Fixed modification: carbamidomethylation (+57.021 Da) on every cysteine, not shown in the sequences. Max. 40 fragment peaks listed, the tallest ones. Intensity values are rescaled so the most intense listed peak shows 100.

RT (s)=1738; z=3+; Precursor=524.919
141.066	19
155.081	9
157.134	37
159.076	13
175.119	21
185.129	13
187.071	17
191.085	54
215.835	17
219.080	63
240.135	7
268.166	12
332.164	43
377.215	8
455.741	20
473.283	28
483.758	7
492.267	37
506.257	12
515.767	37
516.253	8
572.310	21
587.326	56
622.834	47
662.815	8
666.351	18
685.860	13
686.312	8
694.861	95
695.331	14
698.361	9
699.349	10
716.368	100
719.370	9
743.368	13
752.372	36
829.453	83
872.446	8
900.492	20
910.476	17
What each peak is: 175.119 = y1 +R, 872.446 = y7, 185.129 = b2 +AL, 686.312 = y12-17(2+), 157.134 = a2
Plausible peptides:
1) ALGNSEEATM[Oxidation]LQHR (confidence 0.60)
Precursor neutral mass: 1571.735 Da

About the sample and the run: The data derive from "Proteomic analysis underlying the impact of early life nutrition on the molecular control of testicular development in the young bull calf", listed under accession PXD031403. The specimen is from Bos taurus. Recorded for this sample: material: testes parenchyma. Proteolytic enzyme: trypsin. Recorded with HCD fragmentation (instrument: Q Exactive).